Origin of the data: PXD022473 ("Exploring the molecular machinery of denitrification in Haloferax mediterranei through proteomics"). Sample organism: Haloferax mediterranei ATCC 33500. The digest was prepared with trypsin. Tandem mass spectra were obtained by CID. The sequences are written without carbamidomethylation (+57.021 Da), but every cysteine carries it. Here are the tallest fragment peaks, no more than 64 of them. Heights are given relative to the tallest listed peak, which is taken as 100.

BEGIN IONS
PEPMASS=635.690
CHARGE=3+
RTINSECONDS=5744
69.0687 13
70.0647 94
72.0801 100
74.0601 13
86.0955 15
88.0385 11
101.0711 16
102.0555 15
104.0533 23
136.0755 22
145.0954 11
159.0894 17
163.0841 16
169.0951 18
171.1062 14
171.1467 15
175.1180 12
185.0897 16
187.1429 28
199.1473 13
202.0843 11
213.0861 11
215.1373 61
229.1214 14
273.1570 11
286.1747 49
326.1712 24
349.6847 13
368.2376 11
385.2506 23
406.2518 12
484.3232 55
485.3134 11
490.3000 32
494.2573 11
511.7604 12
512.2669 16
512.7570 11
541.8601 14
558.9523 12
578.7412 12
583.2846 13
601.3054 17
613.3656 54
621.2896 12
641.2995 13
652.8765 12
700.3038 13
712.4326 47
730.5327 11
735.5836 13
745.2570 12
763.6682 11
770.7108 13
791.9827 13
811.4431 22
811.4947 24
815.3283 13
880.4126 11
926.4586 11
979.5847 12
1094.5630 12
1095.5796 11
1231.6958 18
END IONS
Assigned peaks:
- imm(V), 72.0801
- imm(P), 70.0647
- b2, 215.1373
- y4, 484.3232
- y5, 613.3656
- b3, 286.1747
- y6, 712.4326
- y9 2+, 490.3000
- a2, 187.1429
- y7, 811.4947
- PID internal, 326.1712
- imm(M), 104.0533
- y3, 385.2506
- b8, 811.4431
- AP internal, 169.0951
- b6, 601.3054
- PS internal, 185.0897
- imm(L/I), 86.0955
- imm(E), 102.0555
- b6-H2O, 583.2846
- a1, 74.0601
- y9, 979.5847
- b11, 1094.5630
- y7 2+, 406.2518
- y12 2+, 652.8765
- y1, 175.1180
- imm(D), 88.0385
- PIDPA internal, 494.2573
- b9, 926.4586
- DP internal, 213.0861
Sequence: TLAPSMPIDPAVVEVPLR [0.99]
Mods: none; Chemical formula: C86H145N21O25S; Calculated monoisotopic mass: 1904.0441 Da; Explained intensity: 65%; Backbone bonds with an ion: 11 of 17; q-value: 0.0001; From protein: Cation transporter (mnhE, I3R3H2); Observed mass: 1904.048 Da